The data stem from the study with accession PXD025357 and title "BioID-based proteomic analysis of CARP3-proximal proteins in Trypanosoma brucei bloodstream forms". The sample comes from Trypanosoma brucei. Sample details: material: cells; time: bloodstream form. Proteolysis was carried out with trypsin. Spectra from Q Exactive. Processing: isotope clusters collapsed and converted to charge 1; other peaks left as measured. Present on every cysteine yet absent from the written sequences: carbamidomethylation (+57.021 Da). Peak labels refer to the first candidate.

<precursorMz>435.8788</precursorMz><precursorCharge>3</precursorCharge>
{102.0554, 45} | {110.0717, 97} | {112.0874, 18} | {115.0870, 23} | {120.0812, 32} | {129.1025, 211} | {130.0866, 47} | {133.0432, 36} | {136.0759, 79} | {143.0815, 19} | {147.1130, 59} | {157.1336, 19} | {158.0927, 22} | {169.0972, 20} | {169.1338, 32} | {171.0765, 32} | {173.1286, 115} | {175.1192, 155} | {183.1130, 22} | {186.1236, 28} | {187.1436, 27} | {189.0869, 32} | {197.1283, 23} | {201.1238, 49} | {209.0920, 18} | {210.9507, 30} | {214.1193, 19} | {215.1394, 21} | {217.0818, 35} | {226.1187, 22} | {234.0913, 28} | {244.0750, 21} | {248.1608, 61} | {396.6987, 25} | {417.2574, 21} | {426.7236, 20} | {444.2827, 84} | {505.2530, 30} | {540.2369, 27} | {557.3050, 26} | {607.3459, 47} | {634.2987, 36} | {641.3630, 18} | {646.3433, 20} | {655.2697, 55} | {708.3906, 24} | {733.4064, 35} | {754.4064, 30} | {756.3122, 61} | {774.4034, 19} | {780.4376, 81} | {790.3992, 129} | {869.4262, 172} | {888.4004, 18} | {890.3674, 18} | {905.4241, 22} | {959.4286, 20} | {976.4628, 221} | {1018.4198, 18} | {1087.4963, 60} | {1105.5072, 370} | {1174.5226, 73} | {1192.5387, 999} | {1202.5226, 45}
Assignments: 102.06 -> imm E, 112.09 -> imm R-NH3, 158.09 -> y(1)-NH3, 173.13 -> a(2), 175.12 -> y(1), 183.11 -> b(2)-H2O, 189.09 -> int(SE-CO), 201.12 -> b(2), 217.08 -> int(SE), 505.25 -> y(4), 634.30 -> y(5), 790.40 -> y(6), 888.40 -> y(7)-NH3, 905.42 -> y(7), 959.43 -> y(8)-NH3, 976.46 -> y(8), 1087.50 -> y(9)-H2O, 1105.51 -> y(9), 1174.52 -> y(10)-H2O, 1192.54 -> y(10)
Interpretation: LSEADREAMQR
ID confidence: almost certain, 99%
Alternatives: n/a
Modifications: none
Monoisotopic mass: 1304.6143 Da
Precursor mass error: +0.2 ppm
Backbone bonds with an ion: 8 of 10
From protein: Uncharacterized protein (TB927.1.2750, Q4GYU7)
Residues: 151-161
Order not fixed by the main ion series: A8-Q10